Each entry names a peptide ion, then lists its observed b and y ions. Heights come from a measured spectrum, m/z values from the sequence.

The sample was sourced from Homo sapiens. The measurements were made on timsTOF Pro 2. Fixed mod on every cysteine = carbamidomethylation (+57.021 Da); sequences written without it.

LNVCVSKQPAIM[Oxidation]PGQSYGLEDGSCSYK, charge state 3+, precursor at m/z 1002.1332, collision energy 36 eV
228.1343 48 b2
397.2082 53 y3
487.2333 67 b4
549.2922 37 b10^2
557.2388 33 y4
586.3018 34 b5
605.8343 54 b11^2
673.3338 41 b6
679.3520 60 b12^2
701.2923 40 y6
747.3143 32 y13^2
756.3891 48 b14^2
801.4287 22 b7
816.3193 30 y7
820.4184 100 b15^2
824.3514 40 y15^2
863.9344 28 b16^2
897.8691 39 y16^2
929.4873 14 b8
945.3618 29 y8
945.4661 48 b17^2
954.4111 36 y17^2
973.9768 31 b18^2
1030.5188 44 b19^2
1038.4561 41 y19^2
1058.4459 36 y9
1097.5771 34 b10
1115.4674 29 y10
1210.0488 24 y22^2
1210.6613 13 b11
1224.5803 37 b23^2
1259.5830 43 y23^2
1339.5984 32 y24^2
1357.6967 21 b12
1365.5627 4 y12
1647.6956 18 y15

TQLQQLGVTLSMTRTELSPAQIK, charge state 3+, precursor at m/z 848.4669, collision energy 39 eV
230.1135 36 b2
260.1969 28 y2
343.1976 100 b3
471.2562 49 b4
556.3453 4 y5
599.3148 25 b5
643.3774 38 y6
712.3988 15 b6
731.3901 44 y13^2
756.4614 17 y7
769.4203 23 b7
787.9322 32 y14^2
838.4560 48 y15^2
868.4887 34 b8
885.5040 8 y8
916.5009 44 y17^2
969.5364 9 b9
973.0430 24 y18^2
1037.0723 36 y19^2
1078.5726 21 b20^2
1101.1016 67 y20^2
1157.6436 45 y21^2
1675.9048 14 y15

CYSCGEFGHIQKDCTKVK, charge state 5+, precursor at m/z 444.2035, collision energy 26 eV
324.1013 57 b2
411.1333 69 b3
503.7711 100 y8^2
560.3132 76 y9^2
635.3545 92 y5
750.3815 51 y6
878.4764 59 y7

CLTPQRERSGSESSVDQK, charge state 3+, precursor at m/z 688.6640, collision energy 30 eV
275.1714 88 y2
590.2836 100 y11^2
663.3308 71 y6
788.3626 90 b14^2
895.4103 100 b16^2
895.9350 60 y16^2
959.4396 89 b17^2
1023.4589 48 y10

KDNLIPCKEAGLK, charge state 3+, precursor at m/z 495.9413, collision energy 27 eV
244.1292 50 b2
260.1969 40 y2
358.1721 25 b3
388.2554 45 y4
451.7419 72 y8^2
471.2562 100 b4
508.2839 44 y9^2
517.2980 28 y5
564.8259 53 y10^2
584.3402 40 b5
613.8135 38 b11^2
621.8474 59 y11^2
645.3930 24 y6
679.3608 83 y12^2
681.3930 28 b6
805.4236 25 y7
902.4764 81 y8

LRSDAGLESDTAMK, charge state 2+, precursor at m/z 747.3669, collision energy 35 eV
450.2381 73 y4
472.2514 64 b4
600.3100 49 b6
652.2971 95 y6
713.3940 52 b7
842.4366 45 b8
929.4687 100 b9
1022.4823 46 y10
1044.4956 88 b10
1145.5433 96 b11
1216.5804 49 b12
1224.5413 43 y12
1347.6208 64 b13